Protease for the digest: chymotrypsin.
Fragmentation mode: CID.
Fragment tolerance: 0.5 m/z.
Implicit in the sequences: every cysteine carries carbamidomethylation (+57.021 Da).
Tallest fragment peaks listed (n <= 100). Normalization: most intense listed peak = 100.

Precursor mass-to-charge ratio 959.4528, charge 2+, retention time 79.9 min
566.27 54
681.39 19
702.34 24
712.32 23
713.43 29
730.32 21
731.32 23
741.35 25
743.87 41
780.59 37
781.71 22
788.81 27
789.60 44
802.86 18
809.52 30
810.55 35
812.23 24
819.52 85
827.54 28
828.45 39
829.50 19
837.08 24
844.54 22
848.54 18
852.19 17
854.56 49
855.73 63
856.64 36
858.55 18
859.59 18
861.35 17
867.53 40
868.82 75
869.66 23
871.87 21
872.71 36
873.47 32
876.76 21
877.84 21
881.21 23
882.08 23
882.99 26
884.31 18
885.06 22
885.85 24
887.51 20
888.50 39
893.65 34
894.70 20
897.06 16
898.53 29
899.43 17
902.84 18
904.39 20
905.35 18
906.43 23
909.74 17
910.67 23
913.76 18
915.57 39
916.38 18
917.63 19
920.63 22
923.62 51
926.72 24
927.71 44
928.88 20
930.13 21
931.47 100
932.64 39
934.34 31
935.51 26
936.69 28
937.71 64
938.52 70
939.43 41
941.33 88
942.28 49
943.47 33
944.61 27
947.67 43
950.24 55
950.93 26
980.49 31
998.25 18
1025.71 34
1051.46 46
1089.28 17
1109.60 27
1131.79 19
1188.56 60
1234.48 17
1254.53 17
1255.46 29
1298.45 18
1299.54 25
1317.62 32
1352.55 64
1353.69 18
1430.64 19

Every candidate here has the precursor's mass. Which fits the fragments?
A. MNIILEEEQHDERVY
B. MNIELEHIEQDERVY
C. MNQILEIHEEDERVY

It is B, MNIELEHIEQDERVY. Counting the matched b and y ions gives 9 for A, 19 for B and 10 for C.

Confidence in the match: 99%
Identified fragments: y4 at 566.27, y5 at 681.39, y7 at 938.52, y8 at 1051.46, y9 at 1188.56, y10 at 1317.62, y11 at 1430.64, y12++ at 780.59, y13++ at 837.08, b6 at 730.32, b7 at 867.53, b8 at 980.49, b9 at 1109.60, b11 at 1352.55, y10-H2O at 1299.54, b6-H2O at 712.32, a6 at 702.34, precursor-H2O++ at 950.24, y7 isotope at 939.43, b11 isotope at 1353.69